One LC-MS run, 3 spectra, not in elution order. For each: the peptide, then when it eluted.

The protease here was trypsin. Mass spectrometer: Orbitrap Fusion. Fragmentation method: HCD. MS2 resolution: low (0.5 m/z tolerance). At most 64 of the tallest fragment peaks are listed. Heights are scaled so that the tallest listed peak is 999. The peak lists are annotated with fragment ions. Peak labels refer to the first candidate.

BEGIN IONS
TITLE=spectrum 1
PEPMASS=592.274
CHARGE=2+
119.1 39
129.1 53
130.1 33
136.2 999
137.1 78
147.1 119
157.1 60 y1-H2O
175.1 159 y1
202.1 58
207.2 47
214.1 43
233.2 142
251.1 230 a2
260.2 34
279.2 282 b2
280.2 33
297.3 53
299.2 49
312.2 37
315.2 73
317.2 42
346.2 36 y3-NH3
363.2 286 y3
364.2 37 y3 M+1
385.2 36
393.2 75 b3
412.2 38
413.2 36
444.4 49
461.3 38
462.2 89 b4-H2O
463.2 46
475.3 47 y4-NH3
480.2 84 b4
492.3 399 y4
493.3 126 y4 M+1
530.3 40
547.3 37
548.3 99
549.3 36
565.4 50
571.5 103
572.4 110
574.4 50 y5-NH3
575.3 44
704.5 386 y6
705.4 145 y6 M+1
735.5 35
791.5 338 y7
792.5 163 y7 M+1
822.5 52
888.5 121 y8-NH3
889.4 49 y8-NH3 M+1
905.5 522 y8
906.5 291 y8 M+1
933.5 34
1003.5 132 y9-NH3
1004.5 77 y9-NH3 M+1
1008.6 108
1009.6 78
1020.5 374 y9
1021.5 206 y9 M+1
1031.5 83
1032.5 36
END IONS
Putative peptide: YDNSLVEGMR (secure, 99%)
Recorded at 55.4 min

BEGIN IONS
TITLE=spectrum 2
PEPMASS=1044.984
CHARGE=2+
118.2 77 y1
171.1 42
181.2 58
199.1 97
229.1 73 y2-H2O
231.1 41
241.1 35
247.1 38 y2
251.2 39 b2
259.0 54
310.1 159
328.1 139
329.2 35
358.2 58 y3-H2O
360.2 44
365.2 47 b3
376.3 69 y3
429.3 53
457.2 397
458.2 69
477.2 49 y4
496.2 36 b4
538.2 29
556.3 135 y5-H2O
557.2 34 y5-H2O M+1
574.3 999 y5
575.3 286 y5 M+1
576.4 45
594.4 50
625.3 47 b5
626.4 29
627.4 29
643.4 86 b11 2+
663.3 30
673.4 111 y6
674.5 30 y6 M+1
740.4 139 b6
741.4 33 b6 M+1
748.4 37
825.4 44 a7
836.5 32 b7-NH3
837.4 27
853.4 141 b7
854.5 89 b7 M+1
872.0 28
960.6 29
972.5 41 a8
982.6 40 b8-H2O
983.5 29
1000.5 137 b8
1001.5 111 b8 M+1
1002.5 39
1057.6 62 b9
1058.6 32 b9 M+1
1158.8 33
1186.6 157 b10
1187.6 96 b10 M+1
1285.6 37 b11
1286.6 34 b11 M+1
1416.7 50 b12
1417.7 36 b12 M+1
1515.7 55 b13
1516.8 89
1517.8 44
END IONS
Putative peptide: LHNMEDLFGEVMVPTEEV (secure, 99%)
Recorded at 121.1 min

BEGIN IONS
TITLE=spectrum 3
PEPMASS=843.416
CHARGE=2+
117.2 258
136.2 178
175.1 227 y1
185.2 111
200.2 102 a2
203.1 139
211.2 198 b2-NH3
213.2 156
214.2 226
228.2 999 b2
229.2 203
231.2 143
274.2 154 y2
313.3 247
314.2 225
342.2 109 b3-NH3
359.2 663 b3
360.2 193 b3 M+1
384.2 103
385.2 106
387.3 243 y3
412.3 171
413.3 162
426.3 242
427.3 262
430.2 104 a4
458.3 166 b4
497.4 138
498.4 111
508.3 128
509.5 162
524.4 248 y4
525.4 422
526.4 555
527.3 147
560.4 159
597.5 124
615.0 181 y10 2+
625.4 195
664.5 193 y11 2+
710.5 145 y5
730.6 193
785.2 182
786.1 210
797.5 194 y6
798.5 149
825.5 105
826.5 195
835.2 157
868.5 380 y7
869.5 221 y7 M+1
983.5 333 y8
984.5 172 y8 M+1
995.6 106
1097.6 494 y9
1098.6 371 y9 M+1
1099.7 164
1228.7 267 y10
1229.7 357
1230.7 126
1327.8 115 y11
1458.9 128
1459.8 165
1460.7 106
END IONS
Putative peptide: VQMVMNDASWHLVR (secure, 99%)
Recorded at 74.2 min